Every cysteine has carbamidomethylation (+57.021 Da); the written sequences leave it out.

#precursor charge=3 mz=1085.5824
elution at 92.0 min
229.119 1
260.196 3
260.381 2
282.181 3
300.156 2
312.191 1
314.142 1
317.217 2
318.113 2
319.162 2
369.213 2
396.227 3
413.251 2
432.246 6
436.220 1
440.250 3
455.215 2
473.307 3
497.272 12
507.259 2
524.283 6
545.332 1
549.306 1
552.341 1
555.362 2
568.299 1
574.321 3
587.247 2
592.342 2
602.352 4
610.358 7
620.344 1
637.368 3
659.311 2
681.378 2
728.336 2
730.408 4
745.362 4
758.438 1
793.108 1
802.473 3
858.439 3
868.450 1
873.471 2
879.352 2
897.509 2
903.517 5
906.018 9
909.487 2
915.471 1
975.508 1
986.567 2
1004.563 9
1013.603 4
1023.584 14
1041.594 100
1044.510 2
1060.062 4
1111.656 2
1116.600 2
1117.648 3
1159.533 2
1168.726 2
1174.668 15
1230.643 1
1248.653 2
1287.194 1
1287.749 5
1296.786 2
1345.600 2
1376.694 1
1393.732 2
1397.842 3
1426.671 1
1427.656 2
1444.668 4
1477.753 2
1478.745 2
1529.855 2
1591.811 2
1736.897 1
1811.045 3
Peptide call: LADMSNLLGEDWVPLANQLGLTTSEINVIK
Estimated confidence: 0.90
Other candidates: none
PTMs: none | Molecular formula: C144H236N36O47S | Calculated mass: 3253.6904 Da | Share of listed intensity explained: 31% | Cleavages seen: 17 of 29 | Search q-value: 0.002 | From protein: Ankyrin-2 (PSYICH_LOCUS9290, A0A9P0CU19) | Position in protein: 1416-1445 | Species: Psylliodes chrysocephalus | Observed mass: 3253.725 Da | Order taken from the database: L1-D3, M4-L7, P14-A16, N17-Q18, S24-I26, N27-V28, I29-K30
Explained peaks:
* 260.196 = y2
* 282.181 = internal PLA
* 300.156 = b3
* 318.113 = internal ADM
* 396.227 = internal PLAN
* 473.307 = y4
* 524.283 = internal PLANQ
* 637.368 = internal PLANQL
* 728.336 = b7-17
* 745.362 = b7
* 802.473 = y7
* 858.439 = b8
* 897.509 = y17-17^2
* 903.517 = y8
* 906.018 = y17^2
* 915.471 = b9
* 986.567 = y9-18
* 1004.563 = y9
* 1044.510 = b10
* 1117.648 = y10
* 1159.533 = b11
* 1174.668 = y11
* 1287.749 = y12
* 1345.600 = b12
* 1426.671 = b13-18
* 1427.656 = b13-17
* 1444.668 = b13
* 1529.855 = y14
* 1811.045 = y17

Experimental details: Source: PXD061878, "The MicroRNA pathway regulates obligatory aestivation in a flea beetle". The sample was sourced from Psylliodes chrysocephalus. Sample details: material: whole body, adult females (pool of 4). Proteins were proteolysed with trypsin. Note that the data were acquired on Q Exactive with HCD fragmentation.